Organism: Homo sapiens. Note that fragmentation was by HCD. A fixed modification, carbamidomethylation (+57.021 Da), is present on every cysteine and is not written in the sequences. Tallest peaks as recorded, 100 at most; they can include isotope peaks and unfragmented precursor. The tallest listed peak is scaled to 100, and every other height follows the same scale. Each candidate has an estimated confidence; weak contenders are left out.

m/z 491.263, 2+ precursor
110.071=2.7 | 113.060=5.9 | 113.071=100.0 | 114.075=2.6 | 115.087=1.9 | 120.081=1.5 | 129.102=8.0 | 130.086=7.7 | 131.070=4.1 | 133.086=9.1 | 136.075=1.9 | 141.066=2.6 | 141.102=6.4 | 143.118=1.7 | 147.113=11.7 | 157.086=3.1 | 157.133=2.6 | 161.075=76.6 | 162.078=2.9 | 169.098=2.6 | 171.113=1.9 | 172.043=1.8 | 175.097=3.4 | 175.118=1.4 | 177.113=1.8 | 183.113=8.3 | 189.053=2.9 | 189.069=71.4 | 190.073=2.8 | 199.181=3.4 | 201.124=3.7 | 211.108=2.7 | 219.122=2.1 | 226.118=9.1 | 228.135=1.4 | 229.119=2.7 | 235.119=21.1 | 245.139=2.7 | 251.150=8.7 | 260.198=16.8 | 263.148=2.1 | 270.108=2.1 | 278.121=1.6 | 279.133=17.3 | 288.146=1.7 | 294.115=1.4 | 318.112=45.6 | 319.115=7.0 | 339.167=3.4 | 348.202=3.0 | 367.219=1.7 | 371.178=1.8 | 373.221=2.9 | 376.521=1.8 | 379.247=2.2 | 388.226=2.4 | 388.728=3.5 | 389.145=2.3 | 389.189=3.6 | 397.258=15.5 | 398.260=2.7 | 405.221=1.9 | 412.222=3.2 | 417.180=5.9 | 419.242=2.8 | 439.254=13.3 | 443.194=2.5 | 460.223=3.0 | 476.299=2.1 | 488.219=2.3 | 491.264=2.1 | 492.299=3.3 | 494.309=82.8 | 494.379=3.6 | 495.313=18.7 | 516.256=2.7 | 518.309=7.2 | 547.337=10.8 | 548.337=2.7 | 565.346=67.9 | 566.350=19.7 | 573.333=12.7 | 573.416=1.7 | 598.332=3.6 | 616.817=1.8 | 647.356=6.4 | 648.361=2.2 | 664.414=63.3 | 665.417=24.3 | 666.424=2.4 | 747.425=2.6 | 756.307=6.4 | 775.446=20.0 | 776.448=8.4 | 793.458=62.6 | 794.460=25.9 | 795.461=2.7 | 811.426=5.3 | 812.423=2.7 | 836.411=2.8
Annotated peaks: Imm-H (110.07); y1-H2O (129.10); y1-NH3 (130.09); internal-AP-CO (141.10); internal-VA-CO (143.12); y1 (147.11); a2 (161.08); a2 iso1 (162.08); internal-AP (169.10); internal-VA (171.11); b2 (189.07); b2 iso1 (190.07); internal-EV-CO (201.12); internal-EV-H2O (211.11); internal-EV (229.12); internal-PH (235.12); internal-HL (251.15); y2 (260.20); b3 (318.11); b3 iso1 (319.12); internal-PHL (348.20); y3-H2O (379.25); y7-H2O²⁺ (388.23); a4 (389.19); y3 (397.26); y3 iso1 (398.26); b4 (417.18); internal-APHL (419.24); a5 (460.22); y4-H2O (476.30); b5 (488.22); p²⁺ (491.26); y4 (494.31); y4 iso1 (495.31); y5 (565.35); y5 iso1 (566.35); y6 (664.41); y6 iso1 (665.42); y6 iso2 (666.42); y7-H2O (775.45); y7-H2O iso1 (776.45); y7 (793.46); y7 iso1 (794.46); y7 iso2 (795.46)
Putative peptide: GMEVAPHLK [0.99]
Mods: none
Formula: C43H72N12O12S
Calculated mass: 980.5113 Da
Bonds covered: 7 of 8
Protein's organism: Homo sapiens
Order not shown by the fragments: G1-M2